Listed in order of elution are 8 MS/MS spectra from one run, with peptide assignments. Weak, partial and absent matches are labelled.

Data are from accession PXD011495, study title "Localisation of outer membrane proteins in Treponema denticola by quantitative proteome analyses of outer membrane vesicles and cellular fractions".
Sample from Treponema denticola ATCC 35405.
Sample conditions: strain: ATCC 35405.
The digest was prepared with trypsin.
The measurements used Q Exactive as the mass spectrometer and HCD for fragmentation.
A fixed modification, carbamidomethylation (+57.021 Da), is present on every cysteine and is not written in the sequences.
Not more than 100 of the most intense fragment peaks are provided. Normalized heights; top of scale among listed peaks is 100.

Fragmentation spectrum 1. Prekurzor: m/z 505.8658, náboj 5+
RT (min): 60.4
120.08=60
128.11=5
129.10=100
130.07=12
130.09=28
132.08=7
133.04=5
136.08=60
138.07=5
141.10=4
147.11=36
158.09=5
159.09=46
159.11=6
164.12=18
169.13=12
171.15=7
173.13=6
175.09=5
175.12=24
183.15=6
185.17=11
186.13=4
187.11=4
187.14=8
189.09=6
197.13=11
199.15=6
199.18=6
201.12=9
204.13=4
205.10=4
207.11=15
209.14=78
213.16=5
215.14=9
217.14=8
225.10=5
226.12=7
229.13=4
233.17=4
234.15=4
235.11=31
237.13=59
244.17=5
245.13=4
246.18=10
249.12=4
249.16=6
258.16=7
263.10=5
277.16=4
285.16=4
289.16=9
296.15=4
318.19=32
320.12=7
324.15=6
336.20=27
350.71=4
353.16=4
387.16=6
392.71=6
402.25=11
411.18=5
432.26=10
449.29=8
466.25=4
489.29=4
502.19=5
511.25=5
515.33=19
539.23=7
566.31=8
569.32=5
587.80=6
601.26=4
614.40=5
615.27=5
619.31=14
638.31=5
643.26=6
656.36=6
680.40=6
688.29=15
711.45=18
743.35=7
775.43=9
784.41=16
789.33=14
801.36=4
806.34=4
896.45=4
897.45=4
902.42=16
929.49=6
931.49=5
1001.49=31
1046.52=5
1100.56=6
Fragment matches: [(147.11, "y(1) +K"), (246.18, "y(2) +V"), (432.26, "y(3) +W"), (569.32, "y(4) +H"), (285.16, "y(4)++"), (656.36, "y(5) +S"), (784.41, "y(7) +GA"), (392.71, "y(7)++"), (931.49, "y(8) +F"), (466.25, "y(8)++"), (1046.52, "y(9) +D"), (587.80, "y(10)++ +K"), (237.13, "b(2) +HV"), (336.20, "b(3) +V"), (449.29, "b(4) +L"), (619.31, "b(11)++"), (129.10, "y(1)-H2O"), (130.09, "y(1)-NH3"), (318.19, "b(3)-H2O"), (209.14, "a(2)"), (320.12, "int DFG"), (353.16, "int GASH"), (387.16, "int DRD"), (411.18, "int SHW"), (502.19, "int DRDD"), (120.08, "imm(F)"), (159.09, "imm(W)")]
ID: HVVLTSVDRDDIKDFGASHWVK with an M+1 precursor
ID confidence: confident, 99%
Could also be: none close
Intensity explained: 48% | Protein: Lipoyl synthase (lipA, P61199) | Location: 106-127

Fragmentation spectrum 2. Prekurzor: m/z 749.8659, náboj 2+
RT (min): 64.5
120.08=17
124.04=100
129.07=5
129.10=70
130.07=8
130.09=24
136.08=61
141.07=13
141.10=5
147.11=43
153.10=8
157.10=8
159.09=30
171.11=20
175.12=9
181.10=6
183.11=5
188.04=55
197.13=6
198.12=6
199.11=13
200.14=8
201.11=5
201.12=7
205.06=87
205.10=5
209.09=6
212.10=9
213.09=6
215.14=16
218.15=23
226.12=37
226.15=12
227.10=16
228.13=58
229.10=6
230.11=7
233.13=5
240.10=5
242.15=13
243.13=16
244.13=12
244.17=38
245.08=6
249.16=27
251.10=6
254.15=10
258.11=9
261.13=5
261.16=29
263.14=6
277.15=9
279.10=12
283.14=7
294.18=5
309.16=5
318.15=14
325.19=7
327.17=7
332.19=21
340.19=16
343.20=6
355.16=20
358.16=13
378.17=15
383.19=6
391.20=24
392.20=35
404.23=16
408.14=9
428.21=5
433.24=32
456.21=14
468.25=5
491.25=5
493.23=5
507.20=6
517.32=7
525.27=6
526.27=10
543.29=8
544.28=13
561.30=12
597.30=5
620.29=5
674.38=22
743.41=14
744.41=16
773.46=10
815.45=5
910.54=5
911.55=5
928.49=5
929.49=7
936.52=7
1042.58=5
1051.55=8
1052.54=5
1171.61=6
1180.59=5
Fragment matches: [(147.11, "y(1) +K"), (261.16, "y(2) +N"), (332.19, "y(3) +A"), (433.24, "y(4) +T"), (561.30, "y(5) +Q"), (674.38, "y(6) +L"), (773.46, "y(7) +V"), (936.52, "y(8) +Y"), (1051.55, "y(9) +D"), (1180.59, "y(10) +E"), (205.06, "b(2) +GM(+15.99)"), (318.15, "b(3) +L"), (129.10, "y(1)-H2O"), (130.09, "y(1)-NH3"), (244.13, "y(2)-NH3"), (543.29, "y(5)-H2O"), (544.28, "y(5)-NH3"), (141.07, "b(2)-CH4SO"), (254.15, "b(3)-CH4SO"), (383.19, "b(4)-CH4SO"), (325.19, "int LQT-H2O"), (343.20, "int LQT"), (358.16, "int LED"), (378.17, "int DYV"), (408.14, "int EDY"), (491.25, "int DYVL"), (136.08, "imm(Y)")]
ID: GM(+15.99)LEDYVLQTANK with an M+1 precursor
ID confidence: confident, 99%
Could also be: none close
Intensity explained: 37% | Protein: PpiC domain-containing protein (TDE_2526, Q73JW1) | Location: 315-327

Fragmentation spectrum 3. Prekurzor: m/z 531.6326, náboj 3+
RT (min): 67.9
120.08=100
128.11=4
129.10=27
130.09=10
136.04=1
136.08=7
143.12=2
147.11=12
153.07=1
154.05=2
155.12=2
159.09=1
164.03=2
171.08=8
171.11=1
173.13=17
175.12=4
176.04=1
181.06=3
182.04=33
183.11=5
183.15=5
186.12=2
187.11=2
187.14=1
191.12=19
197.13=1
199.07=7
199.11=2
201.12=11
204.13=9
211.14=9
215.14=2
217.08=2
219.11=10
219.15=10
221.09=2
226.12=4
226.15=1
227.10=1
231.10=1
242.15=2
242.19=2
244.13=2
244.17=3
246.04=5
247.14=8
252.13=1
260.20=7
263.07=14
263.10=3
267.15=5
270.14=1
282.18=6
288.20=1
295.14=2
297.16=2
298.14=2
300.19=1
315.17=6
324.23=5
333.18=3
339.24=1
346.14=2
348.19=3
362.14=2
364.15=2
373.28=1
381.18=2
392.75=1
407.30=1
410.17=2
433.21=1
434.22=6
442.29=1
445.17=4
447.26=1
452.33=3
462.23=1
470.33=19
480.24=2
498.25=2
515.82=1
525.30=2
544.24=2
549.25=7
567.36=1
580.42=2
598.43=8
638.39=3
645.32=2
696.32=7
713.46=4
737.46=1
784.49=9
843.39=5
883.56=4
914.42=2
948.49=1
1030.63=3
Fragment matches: [(147.11, "y(1) +K"), (260.20, "y(2) +L"), (373.28, "y(3) +L"), (187.14, "y(3)++"), (470.33, "y(4) +P"), (598.43, "y(5) +K"), (713.46, "y(6) +D"), (784.49, "y(7) +A"), (392.75, "y(7)++"), (883.56, "y(8) +V"), (442.29, "y(8)++"), (1030.63, "y(9) +F"), (515.82, "y(9)++"), (263.07, "b(2) +DM(+15.99)"), (362.14, "b(3) +V"), (129.10, "y(1)-H2O"), (130.09, "y(1)-NH3"), (242.19, "y(2)-H2O"), (452.33, "y(4)-H2O"), (199.07, "b(2)-CH4SO"), (298.14, "b(3)-CH4SO"), (445.17, "b(4)-H2O"), (498.25, "b(5)-CH4SO"), (544.24, "b(5)-H2O"), (645.32, "b(6)-CH4SO"), (282.18, "int VTV-H2O"), (300.19, "int VTV"), (315.17, "int ADK"), (324.23, "int PLL"), (339.24, "int KPL"), (348.19, "int TVF"), (433.21, "int FVAD"), (447.26, "int VTVF"), (120.08, "imm(F)")]
ID: DM(+15.99)VTVFVADKPLLK with an M+1 precursor
ID confidence: confident, 99%
Could also be: none close
Intensity explained: 50% | Protein: Lipoprotein (TDE_2188, Q73KM9) | Location: 300-313

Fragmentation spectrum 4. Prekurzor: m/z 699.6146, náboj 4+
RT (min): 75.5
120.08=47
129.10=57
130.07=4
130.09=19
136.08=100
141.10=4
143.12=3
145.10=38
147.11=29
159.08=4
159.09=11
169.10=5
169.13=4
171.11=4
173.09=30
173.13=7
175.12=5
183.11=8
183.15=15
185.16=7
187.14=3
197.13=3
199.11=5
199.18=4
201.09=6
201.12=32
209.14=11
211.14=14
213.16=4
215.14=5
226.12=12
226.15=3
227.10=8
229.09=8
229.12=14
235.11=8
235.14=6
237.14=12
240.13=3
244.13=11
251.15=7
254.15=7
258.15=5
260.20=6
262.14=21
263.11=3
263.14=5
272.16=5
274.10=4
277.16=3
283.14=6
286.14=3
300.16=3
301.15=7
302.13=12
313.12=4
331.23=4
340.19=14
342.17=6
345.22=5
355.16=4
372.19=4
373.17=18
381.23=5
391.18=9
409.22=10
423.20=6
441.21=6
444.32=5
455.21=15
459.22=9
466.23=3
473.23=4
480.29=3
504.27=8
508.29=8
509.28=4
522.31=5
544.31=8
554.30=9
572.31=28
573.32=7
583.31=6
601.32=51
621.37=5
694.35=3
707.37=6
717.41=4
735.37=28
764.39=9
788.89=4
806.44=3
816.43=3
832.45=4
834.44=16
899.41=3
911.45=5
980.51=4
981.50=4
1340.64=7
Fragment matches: [(147.11, "y(1) +K"), (262.14, "y(2) +D"), (391.18, "y(3) +E"), (504.27, "y(4) +L"), (601.32, "y(5) +P"), (764.39, "y(6) +Y"), (911.45, "y(7) +F"), (1340.64, "y(11)"), (788.89, "y(13)++ +HV"), (301.15, "b(3) +KGD"), (372.19, "b(4) +A"), (459.22, "b(5) +S"), (572.31, "b(6) +I"), (735.37, "b(7) +Y"), (834.44, "b(8) +V"), (509.28, "b(15)+++"), (129.10, "y(1)-H2O"), (130.09, "y(1)-NH3"), (244.13, "y(2)-H2O"), (373.17, "y(3)-H2O"), (583.31, "y(5)-H2O"), (169.10, "b(2)-NH3"), (283.14, "b(3)-H2O"), (355.16, "b(4)-NH3"), (441.21, "b(5)-H2O"), (554.30, "b(6)-H2O"), (816.43, "b(8)-H2O"), (544.31, "a(6)"), (707.37, "a(7)"), (806.44, "a(8)"), (143.12, "int LG-CO"), (159.08, "int AS"), (171.11, "int LG"), (173.13, "int SI-CO"), (183.11, "int SI-H2O"), (183.15, "int PL-CO"), (185.16, "int VL-CO"), (187.14, "int TI-CO"), (197.13, "int TI-H2O"), (201.12, "int SI"), (209.14, "int HV-CO"), (211.14, "int PL"), (213.16, "int VL"), (215.14, "int TI"), (235.11, "int DF-CO"), (235.14, "int YV-CO"), (237.14, "int HV"), (251.15, "int IH"), (254.15, "int ASI-H2O"), (263.11, "int DF"), (263.14, "int YV"), (272.16, "int ASI"), (274.10, "int DAS"), (277.16, "int IY"), (286.14, "int VAD"), (340.19, "int PLE"), (409.22, "int GTIH"), (423.20, "int HVAD"), (455.21, "int PLED"), (120.08, "imm(F)"), (136.08, "imm(Y)")]
ID: KGDASIYVLGTIHVADKDFYPLEDK with an M+1 precursor
ID confidence: confident, 99%
Could also be: none close
Intensity explained: 74% | Protein: Lipoprotein, putative (TDE_0939, Q73P60) | Location: 54-78

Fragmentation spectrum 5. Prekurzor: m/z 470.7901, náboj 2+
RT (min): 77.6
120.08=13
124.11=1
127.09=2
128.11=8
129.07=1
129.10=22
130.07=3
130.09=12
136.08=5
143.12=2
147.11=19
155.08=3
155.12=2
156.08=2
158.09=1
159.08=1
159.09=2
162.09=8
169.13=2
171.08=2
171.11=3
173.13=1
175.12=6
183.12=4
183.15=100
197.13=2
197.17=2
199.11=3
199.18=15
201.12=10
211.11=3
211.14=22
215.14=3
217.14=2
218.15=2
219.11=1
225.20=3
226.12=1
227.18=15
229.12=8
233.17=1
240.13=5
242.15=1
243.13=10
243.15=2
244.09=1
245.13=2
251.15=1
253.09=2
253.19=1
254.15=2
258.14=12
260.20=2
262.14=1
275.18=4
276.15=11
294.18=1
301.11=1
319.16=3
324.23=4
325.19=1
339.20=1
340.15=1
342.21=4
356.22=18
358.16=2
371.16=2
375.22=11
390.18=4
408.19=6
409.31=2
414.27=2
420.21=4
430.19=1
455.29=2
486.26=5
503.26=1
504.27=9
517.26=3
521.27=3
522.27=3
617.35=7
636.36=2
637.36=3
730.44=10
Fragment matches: [(147.11, "y(1) +K"), (276.15, "y(2) +E"), (375.22, "y(3) +V"), (504.27, "y(4) +E"), (617.35, "y(5) +I"), (730.44, "y(6) +I"), (211.14, "b(2) +(+26.02)-AI"), (324.23, "b(3) +I"), (129.10, "y(1)-H2O"), (130.09, "y(1)-NH3"), (258.14, "y(2)-H2O"), (486.26, "y(4)-H2O"), (183.15, "a(2)"), (199.18, "int II-CO"), (201.12, "int EV-CO"), (215.14, "int IE-CO"), (227.18, "int II"), (229.12, "int EV"), (243.13, "int IE"), (340.15, "int EVE-H2O"), (342.21, "int IEV"), (356.22, "int IIE"), (358.16, "int EVE"), (455.29, "int IIEV")]
ID: (+26.02)-AIIIEVEK
ID confidence: fairly confident, 85%
Could also be: none close
Intensity explained: 67% | Protein: Iron compound ABC transporter, periplasmic iron compound-binding protein, putative (TDE_0758, Q73PN9) | Location: 214-221

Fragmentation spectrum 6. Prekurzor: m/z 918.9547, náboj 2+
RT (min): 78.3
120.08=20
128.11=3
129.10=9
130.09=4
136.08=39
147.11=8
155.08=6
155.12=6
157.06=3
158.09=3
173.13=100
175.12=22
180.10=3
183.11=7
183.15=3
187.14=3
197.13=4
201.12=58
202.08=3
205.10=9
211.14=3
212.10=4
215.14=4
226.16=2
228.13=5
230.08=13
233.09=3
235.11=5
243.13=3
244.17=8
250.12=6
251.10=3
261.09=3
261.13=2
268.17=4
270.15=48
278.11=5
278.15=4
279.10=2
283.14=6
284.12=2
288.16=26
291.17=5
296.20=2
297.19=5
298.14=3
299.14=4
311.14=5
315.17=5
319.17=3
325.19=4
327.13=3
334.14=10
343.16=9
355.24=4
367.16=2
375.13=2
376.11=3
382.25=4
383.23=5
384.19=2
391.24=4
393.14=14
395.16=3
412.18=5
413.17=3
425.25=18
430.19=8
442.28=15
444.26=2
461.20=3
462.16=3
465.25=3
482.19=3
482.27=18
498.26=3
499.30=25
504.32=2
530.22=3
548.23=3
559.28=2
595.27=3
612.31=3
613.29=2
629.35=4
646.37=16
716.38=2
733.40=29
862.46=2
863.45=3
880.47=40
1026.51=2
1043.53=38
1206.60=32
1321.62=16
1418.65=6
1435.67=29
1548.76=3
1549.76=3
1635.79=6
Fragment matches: [(175.12, "y(1) +R"), (442.28, "y(4) +PGL"), (499.30, "y(5) +G"), (646.37, "y(6) +F"), (733.40, "y(7) +S"), (880.47, "y(8) +F"), (1043.53, "y(9) +Y"), (1206.60, "y(10) +Y"), (1321.62, "y(11) +D"), (1435.67, "y(12) +N"), (1548.76, "y(13) +I"), (1635.79, "y(14) +S"), (201.12, "b(2) +SL"), (288.16, "b(3) +S"), (158.09, "y(1)-NH3"), (425.25, "y(4)-NH3"), (482.27, "y(5)-NH3"), (629.35, "y(6)-NH3"), (716.38, "y(7)-NH3"), (862.46, "y(8)-H2O"), (863.45, "y(8)-NH3"), (1026.51, "y(9)-NH3"), (1418.65, "y(12)-NH3"), (183.11, "b(2)-H2O"), (270.15, "b(3)-H2O"), (383.23, "b(4)-H2O"), (498.26, "b(5)-NH3"), (613.29, "b(6)-NH3"), (173.13, "a(2)"), (155.08, "int GP"), (202.08, "int ND-CO"), (205.10, "int FG"), (212.10, "int GPG"), (228.13, "int IN"), (230.08, "int ND"), (235.11, "int FS"), (251.10, "int DY-CO"), (268.17, "int PGL"), (279.10, "int DY"), (283.14, "int YF-CO"), (299.14, "int YY-CO"), (311.14, "int YF"), (315.17, "int SIN"), (325.19, "int GPGL"), (327.13, "int YY"), (343.16, "int IND"), (393.14, "int NDY"), (430.19, "int SIND"), (120.08, "imm(F)"), (136.08, "imm(Y)"), (1549.76, "y(13) isotope")]
ID: SLSINDYYFSFGPGLR with an M+1 precursor
ID confidence: confident, 99%
Could also be: none close
Intensity explained: 81% | Protein: Outer membrane protein assembly factor BamA (TDE_2601, Q73JH4) | Location: 759-774

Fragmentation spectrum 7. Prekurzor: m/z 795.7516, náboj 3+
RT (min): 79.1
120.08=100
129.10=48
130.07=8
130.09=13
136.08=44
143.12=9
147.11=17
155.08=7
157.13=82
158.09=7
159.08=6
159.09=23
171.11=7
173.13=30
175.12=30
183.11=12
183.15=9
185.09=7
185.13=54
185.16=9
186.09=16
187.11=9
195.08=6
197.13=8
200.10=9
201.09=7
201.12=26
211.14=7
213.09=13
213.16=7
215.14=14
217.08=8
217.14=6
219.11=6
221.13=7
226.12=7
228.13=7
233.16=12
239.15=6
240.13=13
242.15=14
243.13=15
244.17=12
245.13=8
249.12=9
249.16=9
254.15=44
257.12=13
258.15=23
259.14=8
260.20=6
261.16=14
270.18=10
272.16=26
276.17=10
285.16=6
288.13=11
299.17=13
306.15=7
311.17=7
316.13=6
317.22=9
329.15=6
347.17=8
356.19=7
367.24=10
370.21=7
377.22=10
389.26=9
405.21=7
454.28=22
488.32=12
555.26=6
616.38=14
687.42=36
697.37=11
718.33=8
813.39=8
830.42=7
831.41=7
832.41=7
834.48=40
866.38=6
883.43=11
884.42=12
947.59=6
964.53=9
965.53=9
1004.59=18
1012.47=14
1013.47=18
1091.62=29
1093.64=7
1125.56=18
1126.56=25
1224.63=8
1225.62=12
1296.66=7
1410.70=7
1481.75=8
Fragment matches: [(175.12, "y(1) +R"), (276.17, "y(2) +T"), (389.26, "y(3) +I"), (488.32, "y(4) +V"), (616.38, "y(5) +Q"), (687.42, "y(6) +A"), (834.48, "y(7) +F"), (1004.59, "y(9) +GL"), (1091.62, "y(10) +S"), (158.09, "y(1)-NH3"), (259.14, "y(2)-NH3"), (239.15, "b(2)-H2O"), (240.13, "b(2)-NH3"), (120.08, "b(2)-H2O++"), (185.09, "b(3)-NH3++"), (555.26, "b(4)-NH3"), (718.33, "b(5)-NH3"), (830.42, "b(6)-H2O"), (831.41, "b(6)-NH3"), (258.15, "int SGL"), (299.17, "int AQV"), (405.21, "int SGLF"), (136.08, "imm(Y)"), (159.09, "imm(W)"), (832.41, "b(6)-NH3 isotope")]
ID: QKEWYIETDVSGLFAQVITR with an M+2 precursor
ID confidence: confident, 99%
Could also be: none close
Intensity explained: 33% | Protein: ribose-phosphate diphosphokinase (prs, Q73J53) | Location: 370-389

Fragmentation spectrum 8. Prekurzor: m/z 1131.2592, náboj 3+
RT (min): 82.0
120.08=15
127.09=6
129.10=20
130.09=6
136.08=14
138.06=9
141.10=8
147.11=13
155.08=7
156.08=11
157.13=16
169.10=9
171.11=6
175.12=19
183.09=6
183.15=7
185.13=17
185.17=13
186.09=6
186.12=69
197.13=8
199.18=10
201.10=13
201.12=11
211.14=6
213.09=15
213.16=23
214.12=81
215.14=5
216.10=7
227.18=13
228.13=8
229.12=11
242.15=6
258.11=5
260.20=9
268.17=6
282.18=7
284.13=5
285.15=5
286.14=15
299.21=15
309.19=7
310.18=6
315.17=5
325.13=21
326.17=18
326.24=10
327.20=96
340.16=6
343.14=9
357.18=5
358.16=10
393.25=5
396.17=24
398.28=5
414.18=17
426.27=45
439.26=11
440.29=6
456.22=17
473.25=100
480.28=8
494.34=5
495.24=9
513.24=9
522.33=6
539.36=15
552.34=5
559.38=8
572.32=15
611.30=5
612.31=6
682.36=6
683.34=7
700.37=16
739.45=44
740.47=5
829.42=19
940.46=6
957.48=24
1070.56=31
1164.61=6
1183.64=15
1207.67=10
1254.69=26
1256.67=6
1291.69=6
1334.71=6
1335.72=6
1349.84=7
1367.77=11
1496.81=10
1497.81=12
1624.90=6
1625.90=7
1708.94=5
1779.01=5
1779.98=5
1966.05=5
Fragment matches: [(175.12, "y(1) +R"), (473.25, "y(4) +PSN"), (572.32, "y(5) +V"), (700.37, "y(6) +Q"), (829.42, "y(7) +E"), (957.48, "y(8) +Q"), (1070.56, "y(9) +I"), (1183.64, "y(10) +I"), (1254.69, "y(11) +A"), (1367.77, "y(12) +I"), (1496.81, "y(13) +E"), (1624.90, "y(14) +K"), (214.12, "b(2) +NV"), (327.20, "b(3) +L"), (426.27, "b(4) +V"), (539.36, "b(5) +L"), (456.22, "y(4)-NH3"), (683.34, "y(6)-NH3"), (940.46, "y(8)-NH3"), (309.19, "b(3)-H2O"), (310.18, "b(3)-NH3"), (522.33, "b(5)-NH3"), (186.12, "a(2)"), (299.21, "a(3)"), (398.28, "a(4)"), (157.13, "int IA-CO"), (185.13, "int IA"), (185.17, "int VL-CO"), (197.13, "int VP"), (199.18, "int LL-CO"), (213.16, "int VL"), (215.14, "int LT"), (216.10, "int TN"), (227.18, "int LL"), (228.13, "int QV"), (242.15, "int IQ"), (258.11, "int QE"), (326.24, "int LVL"), (357.18, "int EQV"), (120.08, "imm(F)"), (1497.81, "y(13) isotope"), (1625.90, "y(14) isotope")]
ID: NVLVLLTDM(+15.99)TNFADAMKEIAIIQEQVPSNR with an M+2 precursor
ID confidence: tentative, 55%
Could also be: NVLVLLTDMTNFADAM(+15.99)KEIAIIQEQVPSNR with an M+2 precursor, tentative, 40%
Protein: V-type ATP synthase beta chain (atpB, Q73M29) | Location: 231-260